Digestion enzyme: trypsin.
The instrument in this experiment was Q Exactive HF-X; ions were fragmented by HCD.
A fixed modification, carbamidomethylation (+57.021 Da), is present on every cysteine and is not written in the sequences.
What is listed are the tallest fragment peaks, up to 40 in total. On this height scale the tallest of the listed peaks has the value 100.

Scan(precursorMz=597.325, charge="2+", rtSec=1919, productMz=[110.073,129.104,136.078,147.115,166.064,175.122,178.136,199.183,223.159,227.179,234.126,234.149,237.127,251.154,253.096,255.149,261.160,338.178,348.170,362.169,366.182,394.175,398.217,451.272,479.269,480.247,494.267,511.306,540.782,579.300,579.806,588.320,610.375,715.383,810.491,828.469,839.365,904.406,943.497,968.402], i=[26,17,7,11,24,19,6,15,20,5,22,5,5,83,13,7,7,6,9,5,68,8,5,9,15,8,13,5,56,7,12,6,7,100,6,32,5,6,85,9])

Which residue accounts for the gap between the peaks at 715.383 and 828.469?
The step is 113.086; leucine or isoleucine (L/I) has residue mass 113.084 and matches it.

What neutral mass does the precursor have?
1192.635 Da, from (m/z − 1.00728) × 2.

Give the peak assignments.
y1 +R = 175.122, y6 = 715.383, y7 +I = 828.469, y8 +D = 943.497, y9 2+ +H = 540.782, b2 +LH = 251.154, b3 +D = 366.182, b4 +I = 479.269, b3-H2O = 348.170, a2 = 223.159, a4 = 451.272, p-H2O 2+ = 588.320, HD internal = 253.096, imm(H) = 110.073

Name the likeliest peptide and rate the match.
LHDIPNTVER
Probability correct: 0.99